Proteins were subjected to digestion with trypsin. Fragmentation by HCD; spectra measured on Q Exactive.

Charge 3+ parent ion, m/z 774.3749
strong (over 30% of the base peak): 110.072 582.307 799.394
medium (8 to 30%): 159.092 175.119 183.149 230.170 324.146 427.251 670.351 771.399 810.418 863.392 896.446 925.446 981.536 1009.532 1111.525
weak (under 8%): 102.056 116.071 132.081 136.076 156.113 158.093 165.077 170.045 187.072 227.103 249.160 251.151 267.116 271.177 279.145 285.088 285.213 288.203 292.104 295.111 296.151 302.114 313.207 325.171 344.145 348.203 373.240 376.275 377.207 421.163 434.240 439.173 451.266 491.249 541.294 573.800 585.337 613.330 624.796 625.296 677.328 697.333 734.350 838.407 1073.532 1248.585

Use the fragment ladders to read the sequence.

The precursor sits at m/z 774.3749 with charge 3+, so the neutral mass is 2320.103 Da.

The y ladder begins at 19.018 (water plus a proton) and is read from the C-terminus:
y1 175.119: +156.101 = R
y2 288.203: +113.084 = L/I
y3 451.266: +163.063 = Y
y4 582.307: +131.041 = M
y5 697.333: +115.026 = D
y6 810.418: +113.085 = L/I
y7 925.446: +115.028 = D
y8 1111.525: +186.079 = W
y9 1248.585: +137.060 = H
Subtract the last y ion from the whole peptide (MH+): 1072.53 = unidentified residues

b series | from N-terminus | start H+ (1.007):
b1 377.207: +376.200 = M(+15.99) with the terminal +229.16
b2 491.249: +114.042 = N
b3 677.328: +186.079 = W
b4 734.350: +57.022 = G
b5 863.392: +129.042 = E
b7 1073.532: +210.140 = possibly L/I + P

The steps fix (tmt)-M(ox)NWGE[210.140 Da]HWDLDMYLR, where a mass stands for residues that they leave open. I and L are not distinguished.

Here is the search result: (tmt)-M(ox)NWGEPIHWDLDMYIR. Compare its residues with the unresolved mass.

The gap of 210.140 is PI, calculated 210.137.
The peptide's calculated mass is 2320.097 Da.

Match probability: 0.99
Marked peaks: 110.072 (immonium H); 799.394 (b5-CH4SO); 582.307 (y4); 175.119 (y1); 810.418 (y6); 925.446 (y7); 1111.525 (y8); 863.392 (b5); 230.170 (intact tag); 1009.532 (b7-CH4SO); 670.351 (b4-CH4SO); 896.446 (b6-CH4SO); 159.092 (immonium W); 427.251 (b2-CH4SO); 324.146 (internal HW); 613.330 (b3-CH4SO); 296.151 (internal HW-CO); 136.076 (immonium Y); 1248.585 (y9); 271.177 (y2-NH3); 734.350 (b4); 677.328 (b3); 697.333 (y5); 187.072 (internal GE); 625.296 (y9++ 13C); 158.093 (y1-NH3); 1073.532 (b7); 624.796 (y9++); 348.203 (internal PIH); 344.145 (internal DLD); 491.249 (b2); 102.056 (immonium E); 434.240 (y3-NH3); 451.266 (y3); 439.173 (internal HWD); 288.203 (y2); 267.116 (internal MY-CO); 295.111 (internal MY); 227.103 (internal EP); 251.151 (internal IH); 302.114 (internal WD); 377.207 (b1)